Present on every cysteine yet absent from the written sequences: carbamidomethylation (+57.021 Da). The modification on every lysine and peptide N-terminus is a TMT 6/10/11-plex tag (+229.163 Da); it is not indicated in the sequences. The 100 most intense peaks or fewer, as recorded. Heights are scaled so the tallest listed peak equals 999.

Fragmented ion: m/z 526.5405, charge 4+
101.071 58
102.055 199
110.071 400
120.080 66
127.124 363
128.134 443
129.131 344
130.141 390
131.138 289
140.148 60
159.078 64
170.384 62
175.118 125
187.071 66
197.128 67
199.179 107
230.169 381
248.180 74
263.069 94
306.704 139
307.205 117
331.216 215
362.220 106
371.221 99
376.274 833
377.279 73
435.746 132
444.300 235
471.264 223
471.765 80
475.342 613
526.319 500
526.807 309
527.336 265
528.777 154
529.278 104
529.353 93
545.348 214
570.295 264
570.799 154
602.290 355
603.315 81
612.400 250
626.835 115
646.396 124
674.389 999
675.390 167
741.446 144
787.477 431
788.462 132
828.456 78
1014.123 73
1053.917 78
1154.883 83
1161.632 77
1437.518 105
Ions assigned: 376.274: y1, 475.342: y2, 612.400: y3, 306.704: y3 2+, 741.446: y4, 371.221: y4 2+, 435.746: y5 2+, 471.264: y6 2+, 528.777: y7 2+, 602.290: y8 2+, 331.216: b1, 444.300: b2, 545.348: b3, 674.389: b4, 787.477: b5, 362.220: y4-H2O 2+, 570.295: y8-CH4SO 2+, 646.396: a4, 187.071: internal DA, 263.069: internal M(ox)D, 102.055: E immonium, 110.071: H immonium, 230.169: whole tag, 127.124: reporter, 128.134: reporter, 129.131: reporter, 130.141: reporter, 131.138: reporter, 377.279: y1 isotope, 471.765: y6 2+ isotope, 529.278: y7 2+ isotope, 570.799: y8-CH4SO 2+ isotope, 675.390: b4 isotope
Peptide: TLTELIM(ox)DAEEHVK, 99%
Chemical formula: C86[13C]8H157N19[15N]2O30S
Mass error: -0.3 ppm
Share of listed intensity explained: 76%
Bonds covered: 13 of 13
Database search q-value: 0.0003
Protein: Nucleolar transcription factor 1 (UBTF, A0A8V1A889)
Observed mass: 2102.133 Da
Order not shown by the fragments: none

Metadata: The sample is from Gallus gallus. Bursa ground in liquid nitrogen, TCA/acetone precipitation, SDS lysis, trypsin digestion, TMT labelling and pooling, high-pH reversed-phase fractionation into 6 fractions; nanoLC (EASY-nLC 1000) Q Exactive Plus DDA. Peptides were produced with trypsin as the protease. Which instrument and fragmentation? Q Exactive Plus and HCD.